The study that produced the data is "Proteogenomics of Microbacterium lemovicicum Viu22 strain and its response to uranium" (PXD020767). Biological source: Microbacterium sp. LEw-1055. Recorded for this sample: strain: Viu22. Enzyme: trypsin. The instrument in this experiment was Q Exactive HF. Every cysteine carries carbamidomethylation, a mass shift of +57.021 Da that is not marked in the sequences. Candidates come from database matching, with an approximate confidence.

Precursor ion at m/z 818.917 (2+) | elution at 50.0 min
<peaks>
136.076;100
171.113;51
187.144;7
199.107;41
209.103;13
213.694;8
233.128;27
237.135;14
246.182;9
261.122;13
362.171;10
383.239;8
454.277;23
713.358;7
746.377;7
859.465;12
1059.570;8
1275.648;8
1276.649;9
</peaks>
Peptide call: TPYSETVIYEAHVK (99%)
Monoisotopic mass: 1635.8144 Da | Intensity explained: 94% | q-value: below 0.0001 | Precursor neutral mass: 1635.819 Da | Residues the ladder does not order: T1-P2, S4-E5, T6-V7, Y9-E10, V13-K14
Fragment matches:
- 136.08: Y immonium
- 171.11: a2
- 199.11: b2
- 209.10: internal-AH
- 233.13: internal-PY-CO
- 237.14: internal-HV
- 246.18: y2
- 261.12: internal-PY
- 362.17: b3
- 383.24: y3
- 454.28: y4
- 746.38: y6
- 859.47: y7
- 1059.57: y9
- 1275.65: y11
- 1276.65: y11 isotope